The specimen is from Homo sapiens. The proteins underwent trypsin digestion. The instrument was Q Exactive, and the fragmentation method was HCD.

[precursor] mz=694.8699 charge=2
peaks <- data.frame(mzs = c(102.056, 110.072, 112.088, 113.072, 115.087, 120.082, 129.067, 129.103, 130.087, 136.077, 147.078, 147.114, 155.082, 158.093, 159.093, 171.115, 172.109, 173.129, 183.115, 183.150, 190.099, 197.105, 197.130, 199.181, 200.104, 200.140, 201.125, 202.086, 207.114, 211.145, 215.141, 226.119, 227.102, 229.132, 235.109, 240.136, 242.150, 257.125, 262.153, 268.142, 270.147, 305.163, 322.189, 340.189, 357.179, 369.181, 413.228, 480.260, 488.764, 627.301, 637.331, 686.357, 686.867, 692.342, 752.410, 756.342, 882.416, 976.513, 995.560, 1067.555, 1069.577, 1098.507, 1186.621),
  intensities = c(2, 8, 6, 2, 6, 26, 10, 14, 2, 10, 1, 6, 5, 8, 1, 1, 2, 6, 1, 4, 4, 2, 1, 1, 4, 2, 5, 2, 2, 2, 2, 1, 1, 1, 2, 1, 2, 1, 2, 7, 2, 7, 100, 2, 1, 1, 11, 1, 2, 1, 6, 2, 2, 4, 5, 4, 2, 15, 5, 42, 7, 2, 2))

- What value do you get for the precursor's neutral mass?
  Take the m/z, subtract 1.00728, multiply what remains by 2, and you get 1387.725 Da.

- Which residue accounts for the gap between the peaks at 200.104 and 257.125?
  The separation is 57.021, consistent with glycine (G) at residue mass 57.021.

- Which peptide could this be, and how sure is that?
  GAAGRPLELSDFR
Conf.: near certain
Not ruled out: none in contention

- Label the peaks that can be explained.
  - 102.06: Imm-E
- 112.09: Imm-R-NH3
- 120.08: Imm-F
- 129.07: b2
- 158.09: y1-NH3
- 172.11: a3
- 173.13: internal LS-CO
- 183.12: internal LS-H2O
- 183.15: internal PL-CO
- 200.10: b3
- 201.13: internal LS
- 211.15: internal PL
- 229.13: a4
- 257.13: b4
- 305.16: y2-NH3
- 322.19: y2
- 340.19: internal PLE
- 413.23: b5
- 488.76: y8^2
- 637.33: y5
- 686.36: p-NH3^2
- 752.41: b8
- 976.51: y8
- 1067.56: b11